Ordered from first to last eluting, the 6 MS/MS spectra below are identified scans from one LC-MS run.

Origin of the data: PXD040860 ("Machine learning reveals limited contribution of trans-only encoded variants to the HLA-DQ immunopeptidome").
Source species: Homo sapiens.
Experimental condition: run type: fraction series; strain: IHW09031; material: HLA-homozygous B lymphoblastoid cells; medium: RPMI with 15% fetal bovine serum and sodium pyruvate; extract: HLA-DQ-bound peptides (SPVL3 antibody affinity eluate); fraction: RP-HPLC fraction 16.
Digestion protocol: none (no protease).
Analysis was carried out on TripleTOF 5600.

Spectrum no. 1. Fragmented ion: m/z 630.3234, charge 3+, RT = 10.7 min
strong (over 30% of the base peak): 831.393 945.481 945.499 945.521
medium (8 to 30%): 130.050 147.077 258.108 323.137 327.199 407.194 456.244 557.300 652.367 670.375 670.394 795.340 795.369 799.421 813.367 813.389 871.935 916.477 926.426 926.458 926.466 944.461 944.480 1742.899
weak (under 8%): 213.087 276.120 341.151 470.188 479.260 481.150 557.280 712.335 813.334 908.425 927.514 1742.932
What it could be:
  ETQEKNTLPTKETIEQ (prob. 0.90)
Formula: C79H133N21O32 | Theoretical neutral mass: 1887.9426 Da | Precursor error: +3.1 ppm
Assignments: [(130.05, "y1-NH3"), (147.08, "y1"), (213.09, "b2-H2O"), (258.11, "y2-H2O"), (276.12, "y2"), (327.20, "internal PTK"), (341.15, "b3-H2O"), (407.19, "b7-H2O^2"), (456.24, "internal PTKE"), (470.19, "b4-H2O"), (557.30, "internal PTKET"), (670.38, "internal PTKETI"), (712.34, "b6-H2O"), (813.37, "b7-H2O"), (831.39, "b7"), (871.94, "b15^2"), (916.48, "a8"), (926.46, "b8-H2O"), (927.51, "y8-H2O"), (944.46, "b8"), (945.48, "y8"), (1742.90, "b15")]

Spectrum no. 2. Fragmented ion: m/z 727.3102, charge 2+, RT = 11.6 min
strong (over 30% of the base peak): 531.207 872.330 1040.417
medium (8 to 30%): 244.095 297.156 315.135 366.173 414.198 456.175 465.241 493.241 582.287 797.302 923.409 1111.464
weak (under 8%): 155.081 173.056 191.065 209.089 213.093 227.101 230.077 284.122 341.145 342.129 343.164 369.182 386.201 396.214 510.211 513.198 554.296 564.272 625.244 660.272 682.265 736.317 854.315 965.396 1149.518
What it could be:
  GAVDAPAPDEPEGGDG (prob. 0.90)
Formula: C59H88N16O27 | Theoretical neutral mass: 1452.6005 Da | Precursor error: +3.7 ppm
Assignments: [(173.06, "y2-H2O"), (191.07, "y2"), (209.09, "internal EP-H2O"), (227.10, "internal EP"), (230.08, "y3-H2O"), (244.10, "internal EGG"), (284.12, "internal DAP"), (341.15, "internal PEGG"), (342.13, "internal PDE"), (343.16, "b4"), (386.20, "a5"), (414.20, "b5"), (456.18, "internal PEGGD"), (493.24, "b6-H2O"), (513.20, "y6-H2O"), (531.21, "y6"), (554.30, "a7"), (564.27, "b7-H2O"), (582.29, "b7"), (625.24, "internal PDEPEG"), (854.32, "y9-H2O"), (872.33, "y9"), (923.41, "b10"), (1040.42, "y11"), (1111.46, "y12"), (1149.52, "b12")]

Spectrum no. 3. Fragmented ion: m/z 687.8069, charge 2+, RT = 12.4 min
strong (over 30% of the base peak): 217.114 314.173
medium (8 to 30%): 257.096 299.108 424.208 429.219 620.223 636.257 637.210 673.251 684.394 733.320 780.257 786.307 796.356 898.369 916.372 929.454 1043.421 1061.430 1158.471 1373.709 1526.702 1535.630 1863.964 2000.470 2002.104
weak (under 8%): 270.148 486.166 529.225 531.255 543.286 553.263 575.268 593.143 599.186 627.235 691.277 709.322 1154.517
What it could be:
  DNSESSAIEQPPT (prob. 0.90)
Formula: C55H87N15O26 | Theoretical neutral mass: 1373.5947 Da | Precursor error: +3.3 ppm
Assignments: [(217.11, "y2"), (299.11, "b3-H2O"), (314.17, "y3"), (424.21, "y4-H2O"), (553.26, "y5-H2O"), (620.22, "b6"), (673.25, "b7-H2O"), (691.28, "b7"), (786.31, "b8-H2O"), (916.37, "b9-NH3"), (929.45, "y9"), (1043.42, "b10-H2O"), (1061.43, "b10"), (1158.47, "b11")]

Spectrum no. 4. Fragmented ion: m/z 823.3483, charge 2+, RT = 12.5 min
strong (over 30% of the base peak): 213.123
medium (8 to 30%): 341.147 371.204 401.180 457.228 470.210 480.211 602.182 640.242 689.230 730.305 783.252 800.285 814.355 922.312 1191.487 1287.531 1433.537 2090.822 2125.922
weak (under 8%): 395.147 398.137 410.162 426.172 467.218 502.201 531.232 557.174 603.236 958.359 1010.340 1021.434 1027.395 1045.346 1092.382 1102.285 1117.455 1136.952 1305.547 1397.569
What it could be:
  NEEDNSESSAIEQPP (prob. 0.90)
Formula: C65H100N18O32 | Theoretical neutral mass: 1644.6751 Da | Precursor error: +4.2 ppm
Assignments: [(213.12, "y2"), (470.21, "y4"), (602.18, "b5"), (689.23, "b6"), (800.29, "b7-H2O"), (814.36, "prec-H2O^2"), (1045.35, "b10-H2O"), (1287.53, "b12-H2O"), (1305.55, "b12"), (1433.54, "b13")]

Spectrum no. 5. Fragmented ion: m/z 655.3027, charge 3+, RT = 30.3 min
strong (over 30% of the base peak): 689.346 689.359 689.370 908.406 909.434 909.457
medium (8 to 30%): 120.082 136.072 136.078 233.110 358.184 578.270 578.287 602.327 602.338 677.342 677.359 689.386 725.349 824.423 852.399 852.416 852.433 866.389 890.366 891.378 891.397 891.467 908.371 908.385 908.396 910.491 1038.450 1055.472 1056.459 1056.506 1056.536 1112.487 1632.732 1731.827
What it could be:
  ISWYDNEFGYSNRVVD (prob. 0.90)
Formula: C89H122N22O29 | Theoretical neutral mass: 1962.8748 Da | Precursor error: +5.8 ppm
Assignments: [(120.08, "imm(F)"), (136.08, "imm(Y)"), (233.11, "y2"), (358.18, "internal SNR"), (602.33, "y5"), (689.36, "y6"), (852.42, "y7"), (866.39, "b14^2"), (890.37, "b7-H2O"), (891.38, "b7-NH3"), (891.40, "y8-H2O"), (908.39, "b7"), (909.43, "y8"), (1038.45, "b8-NH3"), (1055.47, "b8"), (1056.46, "b8 M+1"), (1056.51, "y9"), (1112.49, "b9"), (1632.73, "b13"), (1731.83, "b14")]

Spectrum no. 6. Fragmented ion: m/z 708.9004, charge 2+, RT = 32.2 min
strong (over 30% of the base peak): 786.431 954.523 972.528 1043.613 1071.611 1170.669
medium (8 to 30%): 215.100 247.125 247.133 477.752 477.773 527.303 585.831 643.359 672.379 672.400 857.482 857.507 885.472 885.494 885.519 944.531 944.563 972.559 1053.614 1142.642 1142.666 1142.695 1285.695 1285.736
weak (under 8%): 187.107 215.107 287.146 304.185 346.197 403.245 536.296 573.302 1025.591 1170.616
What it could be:
  FRVPTANVSVVDL (prob. 0.99)
Formula: C64H105N17O19 | Theoretical neutral mass: 1415.7773 Da | Precursor error: +6.3 ppm
Assignments: [(187.11, "internal VS"), (215.10, "internal VD"), (247.13, "y2"), (287.15, "b2-NH3"), (304.19, "b2"), (346.20, "y3"), (403.25, "b3"), (477.75, "b9-H2O^2"), (527.30, "b10-H2O^2"), (536.30, "b10^2"), (585.83, "b11^2"), (643.36, "b12^2"), (672.38, "b6"), (786.43, "b7"), (857.51, "a8"), (885.49, "b8"), (944.53, "a9"), (954.52, "b9-H2O"), (972.53, "b9"), (1043.61, "a10"), (1053.61, "b10-H2O"), (1071.61, "b10"), (1142.67, "a11"), (1170.67, "b11"), (1285.70, "b12")]